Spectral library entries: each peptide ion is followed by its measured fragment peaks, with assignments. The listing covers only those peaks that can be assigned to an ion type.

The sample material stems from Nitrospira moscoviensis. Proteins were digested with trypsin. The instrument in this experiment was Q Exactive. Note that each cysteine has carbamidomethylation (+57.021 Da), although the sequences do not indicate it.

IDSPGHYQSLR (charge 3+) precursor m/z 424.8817
moz 101.071; rel_int 5; ann imm. Q
moz 110.071; rel_int 56; ann imm. H
moz 112.087; rel_int 10; ann imm. R-17
moz 127.086; rel_int 5; ann PG-28 internal
moz 136.075; rel_int 100; ann imm. Y
moz 155.081; rel_int 6; ann PG internal
moz 157.096; rel_int 9; ann SP-28 internal
moz 158.091; rel_int 8; ann y1-17
moz 175.118; rel_int 50; ann y1
moz 185.092; rel_int 5; ann SP internal
moz 195.088; rel_int 10; ann GH internal
moz 201.123; rel_int 19; ann a2
moz 229.117; rel_int 16; ann b2
moz 292.139; rel_int 8; ann PGH internal
moz 375.234; rel_int 8; ann y3
moz 402.210; rel_int 38; ann y6(2+)
moz 413.201; rel_int 6; ann b4
moz 430.721; rel_int 17; ann y7(2+)
moz 479.247; rel_int 41; ann y8(2+)
moz 503.291; rel_int 22; ann y4
moz 522.762; rel_int 10; ann y9(2+)
moz 571.270; rel_int 9; ann y10-18(2+)
moz 666.354; rel_int 52; ann y5
moz 803.415; rel_int 12; ann y6
moz 860.434; rel_int 23; ann y7
moz 957.485; rel_int 8; ann y8
Est. probability: 0.99

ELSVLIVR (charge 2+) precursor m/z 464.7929
moz 72.081; rel_int 76; ann imm. V
moz 84.045; rel_int 15; ann imm. E-18
moz 86.097; rel_int 97; ann imm. L/I
moz 102.055; rel_int 23; ann a1
moz 158.091; rel_int 6; ann y1-17
moz 159.112; rel_int 45; ann SV-28 internal
moz 175.118; rel_int 57; ann y1
moz 185.164; rel_int 11; ann VL-28 internal
moz 187.107; rel_int 12; ann SV internal
moz 199.180; rel_int 11; ann LI-28 internal
moz 213.157; rel_int 9; ann VL internal
moz 215.138; rel_int 100; ann a2
moz 225.122; rel_int 16; ann b2-18
moz 227.174; rel_int 7; ann LI internal
moz 243.132; rel_int 12; ann b2
moz 257.160; rel_int 13; ann y2-17
moz 274.185; rel_int 33; ann y2
moz 300.191; rel_int 13; ann LSV internal
moz 312.153; rel_int 18; ann b3-18
moz 370.243; rel_int 8; ann y3-17
moz 387.269; rel_int 49; ann y3
moz 411.221; rel_int 10; ann b4-18
moz 500.352; rel_int 94; ann y4
moz 599.416; rel_int 14; ann y5
moz 686.452; rel_int 73; ann y6
Est. probability: 0.99

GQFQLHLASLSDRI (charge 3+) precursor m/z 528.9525
moz 110.071; rel_int 74; ann imm. H
moz 120.080; rel_int 100; ann imm. F
moz 169.060; rel_int 53; ann b2-17
moz 186.087; rel_int 64; ann b2
moz 288.202; rel_int 27; ann y2
moz 490.259; rel_int 30; ann y4
moz 506.279; rel_int 21; ann y9(2+)
moz 603.345; rel_int 15; ann y5
moz 690.374; rel_int 39; ann y6
moz 761.410; rel_int 75; ann y7
moz 874.495; rel_int 50; ann y8
moz 1011.553; rel_int 20; ann y9
Est. probability: 0.99

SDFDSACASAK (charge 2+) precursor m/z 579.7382
moz 84.081; rel_int 11; ann imm. K-17
moz 120.080; rel_int 100; ann imm. F
moz 175.071; rel_int 23; ann a2
moz 203.066; rel_int 36; ann b2
moz 235.108; rel_int 10; ann DF-28 internal
moz 263.102; rel_int 19; ann DF internal
moz 305.179; rel_int 12; ann y3
moz 536.250; rel_int 10; ann y5
moz 607.282; rel_int 17; ann y6
moz 694.313; rel_int 29; ann y7
moz 809.341; rel_int 17; ann y8
Est. probability: 0.99